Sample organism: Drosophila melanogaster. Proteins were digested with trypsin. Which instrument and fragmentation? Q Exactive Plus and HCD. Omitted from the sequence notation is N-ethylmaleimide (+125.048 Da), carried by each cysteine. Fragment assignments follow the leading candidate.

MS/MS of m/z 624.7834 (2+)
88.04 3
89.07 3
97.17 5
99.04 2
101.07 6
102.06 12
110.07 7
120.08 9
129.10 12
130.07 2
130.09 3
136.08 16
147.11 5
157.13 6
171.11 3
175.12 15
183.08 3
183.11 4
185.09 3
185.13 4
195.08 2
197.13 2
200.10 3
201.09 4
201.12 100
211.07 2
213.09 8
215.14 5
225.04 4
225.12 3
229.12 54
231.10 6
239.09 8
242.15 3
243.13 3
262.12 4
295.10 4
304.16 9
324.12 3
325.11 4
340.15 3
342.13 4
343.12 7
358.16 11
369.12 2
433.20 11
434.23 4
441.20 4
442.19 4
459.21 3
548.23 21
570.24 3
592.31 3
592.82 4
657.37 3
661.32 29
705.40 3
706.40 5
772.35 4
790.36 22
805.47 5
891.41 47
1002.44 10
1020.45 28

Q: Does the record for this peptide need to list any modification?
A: No, none to report.

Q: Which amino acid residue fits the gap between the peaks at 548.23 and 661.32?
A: The difference is 113.09, which corresponds to leucine or isoleucine (L/I), residue mass 113.08.

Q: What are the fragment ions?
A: 88.04: a1, 102.06: imm E, 175.12: y1, 201.12: a2, 213.09: int(ET-18), 215.14: int(LE-28), 225.12: int(LE-18), 229.12: b2, 231.10: int(ET), 243.13: int(LE), 304.16: y2, 340.15: b3-18, 358.16: b3, 433.20: y3, 441.20: b4-18, 459.21: b4, 548.23: y4, 570.24: b5-18, 661.32: y5, 772.35: y6-18, 790.36: y6, 891.41: y7, 1002.44: y8-18, 1020.45: y8

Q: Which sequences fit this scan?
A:
1. DLETELDEER - 99%

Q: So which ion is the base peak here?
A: The identity of the m/z 201.12 peak is a2: the first 2 residues (DL), charge 1+, minus CO.